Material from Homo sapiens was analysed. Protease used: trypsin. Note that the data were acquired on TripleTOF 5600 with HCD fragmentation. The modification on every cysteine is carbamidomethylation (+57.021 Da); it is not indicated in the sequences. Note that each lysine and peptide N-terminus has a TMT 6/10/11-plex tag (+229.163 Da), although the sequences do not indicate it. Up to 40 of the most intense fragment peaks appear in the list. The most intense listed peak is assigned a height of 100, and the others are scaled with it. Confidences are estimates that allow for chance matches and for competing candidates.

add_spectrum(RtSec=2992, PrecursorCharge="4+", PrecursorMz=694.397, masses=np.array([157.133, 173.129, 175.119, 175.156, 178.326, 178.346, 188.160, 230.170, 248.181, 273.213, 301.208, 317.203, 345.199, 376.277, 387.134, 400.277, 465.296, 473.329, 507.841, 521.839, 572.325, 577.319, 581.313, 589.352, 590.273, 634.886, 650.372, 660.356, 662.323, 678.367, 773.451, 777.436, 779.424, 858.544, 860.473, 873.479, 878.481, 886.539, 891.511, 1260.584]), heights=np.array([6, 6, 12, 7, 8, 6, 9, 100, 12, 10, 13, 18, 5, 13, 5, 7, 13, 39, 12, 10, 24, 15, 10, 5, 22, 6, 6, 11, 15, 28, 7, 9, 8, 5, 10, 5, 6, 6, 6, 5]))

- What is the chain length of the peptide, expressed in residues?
  17 amino acid residues.

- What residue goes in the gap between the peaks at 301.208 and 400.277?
  It works out to 99.069, which fits valine (V) (residue mass 99.068).

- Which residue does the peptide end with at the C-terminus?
  K, that is, lysine.

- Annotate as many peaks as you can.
  m/z 230.17: intact tag
m/z 273.21: a_1+
m/z 301.21: b_1+
m/z 376.28: y_1+
m/z 387.13: PEC internal
m/z 400.28: b_2+
m/z 465.30: b_5++
m/z 473.33: y_2+
m/z 521.84: b_6++
m/z 572.33: b_4+
m/z 634.89: b_8++
m/z 779.42: b_10++

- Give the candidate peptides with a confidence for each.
  AVGDKLPECEAVCGKPK, high